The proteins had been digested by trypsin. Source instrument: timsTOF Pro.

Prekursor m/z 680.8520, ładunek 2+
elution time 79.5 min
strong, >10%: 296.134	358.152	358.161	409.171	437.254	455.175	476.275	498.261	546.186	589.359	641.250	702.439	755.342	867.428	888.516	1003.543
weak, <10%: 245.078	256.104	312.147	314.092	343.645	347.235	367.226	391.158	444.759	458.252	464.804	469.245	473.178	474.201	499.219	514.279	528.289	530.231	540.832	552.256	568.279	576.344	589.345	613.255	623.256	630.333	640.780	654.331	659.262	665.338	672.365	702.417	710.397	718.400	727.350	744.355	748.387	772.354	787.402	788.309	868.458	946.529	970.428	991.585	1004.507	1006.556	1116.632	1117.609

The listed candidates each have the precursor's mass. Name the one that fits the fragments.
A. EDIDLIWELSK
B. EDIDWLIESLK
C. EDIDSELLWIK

B, which is EDIDWLIESLK. Counting the matched b and y ions gives 8 for A, 12 for B and 6 for C.

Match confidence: high, 99%
Interpreted peaks:
245.078  b2
347.235  y3
358.161  b3
444.759  y7++
455.175  b4-H2O
476.275  y4
589.359  y5
641.250  b5-H2O
659.262  b5
702.439  y6
744.355  a6
772.354  b6
867.428  b7-H2O
888.516  y7
1003.543  y8
1116.632  y9